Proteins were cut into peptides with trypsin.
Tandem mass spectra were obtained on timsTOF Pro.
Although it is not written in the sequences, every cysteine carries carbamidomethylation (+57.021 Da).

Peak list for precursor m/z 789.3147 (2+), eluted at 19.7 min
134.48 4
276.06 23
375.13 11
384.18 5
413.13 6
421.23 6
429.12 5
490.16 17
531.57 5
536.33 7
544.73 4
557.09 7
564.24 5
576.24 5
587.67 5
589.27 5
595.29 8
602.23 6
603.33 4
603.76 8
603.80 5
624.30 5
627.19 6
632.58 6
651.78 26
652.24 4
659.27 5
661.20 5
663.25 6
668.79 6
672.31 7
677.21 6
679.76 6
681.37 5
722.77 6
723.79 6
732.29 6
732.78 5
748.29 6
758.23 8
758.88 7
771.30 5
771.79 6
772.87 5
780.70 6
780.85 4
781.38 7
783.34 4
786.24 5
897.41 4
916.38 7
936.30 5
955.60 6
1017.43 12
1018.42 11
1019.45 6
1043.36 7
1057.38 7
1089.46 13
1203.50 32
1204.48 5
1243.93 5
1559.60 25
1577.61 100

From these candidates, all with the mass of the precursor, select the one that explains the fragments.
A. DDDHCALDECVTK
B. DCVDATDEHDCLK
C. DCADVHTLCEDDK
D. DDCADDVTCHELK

B
b and y ions that find a matching peak: 0 for A, 10 for B, 3 for C and 0 for D.

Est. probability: 0.99
Labelled peaks: 276.06: b2, 375.13: b3, 490.16: b4, 544.73: y9++, 651.78: y11++, 672.31: y5, 783.34: y6-H2O, 916.38: y7, 1017.43: y8, 1043.36: b9, 1203.50: y10, 1577.61: precursor